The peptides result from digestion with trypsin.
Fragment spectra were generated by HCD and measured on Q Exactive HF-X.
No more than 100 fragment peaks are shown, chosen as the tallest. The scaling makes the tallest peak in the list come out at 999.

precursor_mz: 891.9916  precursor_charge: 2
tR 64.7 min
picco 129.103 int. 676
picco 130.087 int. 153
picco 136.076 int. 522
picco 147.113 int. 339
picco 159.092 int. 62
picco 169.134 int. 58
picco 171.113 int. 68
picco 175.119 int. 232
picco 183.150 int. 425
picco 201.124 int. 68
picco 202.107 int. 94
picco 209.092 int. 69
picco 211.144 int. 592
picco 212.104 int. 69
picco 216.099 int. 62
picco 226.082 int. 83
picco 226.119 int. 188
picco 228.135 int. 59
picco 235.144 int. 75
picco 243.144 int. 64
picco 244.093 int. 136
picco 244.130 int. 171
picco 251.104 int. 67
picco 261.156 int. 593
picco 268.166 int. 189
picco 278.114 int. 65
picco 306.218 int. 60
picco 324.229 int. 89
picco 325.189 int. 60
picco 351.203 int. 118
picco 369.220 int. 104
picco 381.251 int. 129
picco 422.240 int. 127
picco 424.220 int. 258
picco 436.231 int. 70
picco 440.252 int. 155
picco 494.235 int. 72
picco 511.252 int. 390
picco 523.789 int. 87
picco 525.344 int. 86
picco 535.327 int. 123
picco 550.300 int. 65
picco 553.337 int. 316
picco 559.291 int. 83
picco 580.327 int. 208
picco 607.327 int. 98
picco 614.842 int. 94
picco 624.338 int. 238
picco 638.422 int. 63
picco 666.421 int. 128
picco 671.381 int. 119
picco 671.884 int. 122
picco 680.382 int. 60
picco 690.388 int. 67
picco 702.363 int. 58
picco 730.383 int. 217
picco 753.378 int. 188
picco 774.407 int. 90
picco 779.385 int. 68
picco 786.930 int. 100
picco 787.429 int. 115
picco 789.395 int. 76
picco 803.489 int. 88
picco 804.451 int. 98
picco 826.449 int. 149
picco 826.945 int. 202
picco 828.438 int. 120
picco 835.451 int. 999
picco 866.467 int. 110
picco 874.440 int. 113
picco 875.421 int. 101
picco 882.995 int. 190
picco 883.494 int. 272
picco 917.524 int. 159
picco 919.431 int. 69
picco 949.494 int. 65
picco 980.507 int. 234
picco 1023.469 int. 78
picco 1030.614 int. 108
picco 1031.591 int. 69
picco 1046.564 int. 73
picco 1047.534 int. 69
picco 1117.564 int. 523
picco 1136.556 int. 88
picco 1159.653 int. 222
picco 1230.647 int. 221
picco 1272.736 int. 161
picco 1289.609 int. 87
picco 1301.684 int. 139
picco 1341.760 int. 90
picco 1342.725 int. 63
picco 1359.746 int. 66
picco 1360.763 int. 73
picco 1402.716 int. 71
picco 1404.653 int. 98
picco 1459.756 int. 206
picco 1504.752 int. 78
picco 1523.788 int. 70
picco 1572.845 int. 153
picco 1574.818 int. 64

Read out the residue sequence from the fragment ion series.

With m/z 891.9916 and charge 2+, the precursor has a neutral mass of 1781.969 Da.

y series, read from the C-terminus, starting from water plus a proton (19.018):
y1 147.113: +128.095 = K
y2 261.156: +114.043 = N
y3 424.220: +163.064 = Y
y4 511.252: +87.032 = S
y5 624.338: +113.086 = L/I
y6 753.378: +129.040 = E
y7 866.467: +113.089 = L/I
y8 980.507: +114.040 = N
y9 1117.564: +137.057 = H
y10 1230.647: +113.083 = L/I
y11 1301.684: +71.037 = A
y12 1402.716: +101.032 = T
y13 1459.756: +57.040 = G
y14 1572.845: +113.089 = L/I
The whole peptide (MH+) lies 210.13 above the last y ion, matching a gap consistent with L/I + P

The b series goes from the N-terminus, and its starting value is a proton (1.007):
b2 211.144: +210.137 = a gap consistent with L/I + P
b3 324.229: +113.085 = L/I
b4 381.251: +57.022 = G
b6 553.337: +172.086 = a gap consistent with A + T
b7 666.421: +113.084 = L/I
b8 803.489: +137.068 = H
b9 917.524: +114.035 = N
b10 1030.614: +113.090 = L/I
b11 1159.653: +129.039 = E
b12 1272.736: +113.083 = L/I

These singly charged ions give only part of the sequence: [gap 210.137]LGTALHNLELSYNK. Read L as L or I.

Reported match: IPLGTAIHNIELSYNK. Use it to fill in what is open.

- IP: calculated 210.137, observed 210.137
Total: 1781.968 Da calculated, 1781.969 Da from the precursor.

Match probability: 0.99
Peak assignments:
129.103 → y1-H2O
130.087 → y1-NH3
136.076 → imm(Y)
147.113 → y1
171.113 → int(LG)
183.150 → a2
201.124 → int(LS)
211.144 → b2
228.135 → int(NI)
243.144 → y2-H2O
244.130 → y2-NH3
251.104 → int(SY)
261.156 → y2
268.166 → int(PLG)
278.114 → int(YN)
306.218 → b3-H2O
324.229 → b3
381.251 → b4
424.220 → y3
436.231 → int(AIHN)
440.252 → int(PLGTA)
494.235 → int(HNIE)
511.252 → y4
525.344 → a6
535.327 → b6-H2O
553.337 → b6
559.291 → y9^2
580.327 → b11^2
624.338 → y5
638.422 → a7
666.421 → b7
671.381 → b13-H2O^2
671.884 → b13-NH3^2
680.382 → b13^2
730.383 → y13^2
753.378 → y6
786.930 → y14^2
787.429 → y14^2 M+1
803.489 → b8
826.449 → y15-H2O^2
826.945 → y15-NH3^2
835.451 → y15^2
866.467 → y7
882.995 → precursor-H2O^2
883.494 → precursor-H2O^2 M+1
917.524 → b9
980.507 → y8
1030.614 → b10
1117.564 → y9
1159.653 → b11
1230.647 → y10
1272.736 → b12
1301.684 → y11
1341.760 → b13-H2O
1342.725 → b13-NH3
1402.716 → y12
1459.756 → y13
1572.845 → y14